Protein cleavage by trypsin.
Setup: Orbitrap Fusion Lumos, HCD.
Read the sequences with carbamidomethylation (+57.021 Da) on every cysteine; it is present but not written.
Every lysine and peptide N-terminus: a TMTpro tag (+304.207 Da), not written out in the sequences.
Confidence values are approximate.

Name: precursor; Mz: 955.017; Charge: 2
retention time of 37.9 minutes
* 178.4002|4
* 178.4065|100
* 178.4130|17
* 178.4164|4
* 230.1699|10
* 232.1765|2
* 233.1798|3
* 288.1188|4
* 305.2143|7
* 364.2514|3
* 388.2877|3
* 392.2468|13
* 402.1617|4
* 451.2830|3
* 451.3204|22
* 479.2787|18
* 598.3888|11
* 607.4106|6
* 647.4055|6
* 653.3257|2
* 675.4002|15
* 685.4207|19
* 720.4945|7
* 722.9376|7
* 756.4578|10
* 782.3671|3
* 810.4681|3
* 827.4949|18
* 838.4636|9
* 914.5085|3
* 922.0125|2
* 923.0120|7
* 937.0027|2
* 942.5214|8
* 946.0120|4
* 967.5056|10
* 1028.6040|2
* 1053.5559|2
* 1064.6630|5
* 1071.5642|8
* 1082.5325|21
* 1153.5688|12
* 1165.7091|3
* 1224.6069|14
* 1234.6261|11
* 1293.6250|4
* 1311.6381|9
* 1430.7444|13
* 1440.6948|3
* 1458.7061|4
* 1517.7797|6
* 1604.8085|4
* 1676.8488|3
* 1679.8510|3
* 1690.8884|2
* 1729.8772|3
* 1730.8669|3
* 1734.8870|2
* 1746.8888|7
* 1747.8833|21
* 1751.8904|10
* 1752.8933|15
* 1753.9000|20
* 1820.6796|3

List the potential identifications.
SSPVYEDAASFK
Chance of being right: 99%
Also possible: none in contention

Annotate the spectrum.
451.3204 y1, 1082.5325 b7, 685.4207 y3, 479.2787 b2, 827.4949 y5, 675.4002 b4, 1224.6069 b9, 1430.7444 y10, 392.2468 b1, 1153.5688 b8, 1234.6261 y8, 598.3888 y2, 756.4578 y4, 967.5056 b6, 838.4636 b5, 1311.6381 b10, 942.5214 y6, 1071.5642 y7, 305.2143 tag ion, 647.4055 a4, 1517.7797 y11, 1293.6250 b10-H2O, 946.0120 precursor-H2O²⁺, 1458.7061 b11, 1440.6948 b11-H2O, 451.2830 a2, 364.2514 a1, 810.4681 y5-NH3, 1053.5559 y7-H2O

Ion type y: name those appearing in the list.
y1, y2, y3, y4, y5, y6, y7, y8, y10 and y11.

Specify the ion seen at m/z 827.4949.
Assignment for m/z 827.4949: y5, i.e. the last 5 residues (AASFK), charge 1+.

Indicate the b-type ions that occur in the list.
b1, b2, b4, b5, b6, b7, b8, b9, b10 and b11.

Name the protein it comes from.
Src substrate cortactin (CTTN, Q14247), residues 417 to 428.